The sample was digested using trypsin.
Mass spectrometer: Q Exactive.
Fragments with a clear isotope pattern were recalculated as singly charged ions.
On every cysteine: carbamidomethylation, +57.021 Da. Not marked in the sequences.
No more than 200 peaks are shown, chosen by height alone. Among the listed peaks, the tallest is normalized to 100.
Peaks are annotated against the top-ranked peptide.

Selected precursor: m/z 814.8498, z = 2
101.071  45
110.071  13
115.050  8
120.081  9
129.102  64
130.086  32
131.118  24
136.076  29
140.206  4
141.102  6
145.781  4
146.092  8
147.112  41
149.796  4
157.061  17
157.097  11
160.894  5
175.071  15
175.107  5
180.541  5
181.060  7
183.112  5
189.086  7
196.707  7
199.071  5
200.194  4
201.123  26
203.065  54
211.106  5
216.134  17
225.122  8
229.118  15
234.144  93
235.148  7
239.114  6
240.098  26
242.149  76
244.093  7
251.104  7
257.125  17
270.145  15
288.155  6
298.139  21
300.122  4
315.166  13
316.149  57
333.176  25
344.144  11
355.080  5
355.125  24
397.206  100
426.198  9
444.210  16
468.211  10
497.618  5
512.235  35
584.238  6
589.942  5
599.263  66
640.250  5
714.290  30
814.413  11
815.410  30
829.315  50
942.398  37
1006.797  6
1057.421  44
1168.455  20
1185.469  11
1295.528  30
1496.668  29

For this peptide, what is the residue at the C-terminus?
The residue is lysine (K).

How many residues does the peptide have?
The peptide is 14 residues long.

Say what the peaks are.
101.07 immonium Q
129.10 y1-H2O
130.09 y1-NH3
136.08 immonium Y
147.11 y1
175.07 a2
201.12 DL-CO internal
203.07 b2
216.13 y2-H2O
229.12 DL internal
234.14 y2
235.15 y2 isotope
242.15 LQ internal
244.09 QD internal
257.13 QQ internal
288.16 a3
298.14 b3-H2O
316.15 b3
344.14 DLD internal
397.21 y3
426.20 b4-H2O
444.21 b4
512.24 y4
584.24 y10-H2O++
599.26 y5
714.29 y6
829.32 y7
942.40 y8
1057.42 y9
1168.46 y10-NH3
1295.53 y11-H2O

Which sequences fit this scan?
SDLQQDLDDSDYSK
P(correct): 99%

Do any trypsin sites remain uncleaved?
No site was missed.

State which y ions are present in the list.
y1, y2, y3, y4, y5, y6, y7, y8 and y9.

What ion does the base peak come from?
It is y3 at m/z 397.206: the last 3 residues (YSK), charge 1+.

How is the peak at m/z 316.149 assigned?
The ion observed at m/z 316.149 is b3. It represents the first 3 residues (SDL), charge 1+.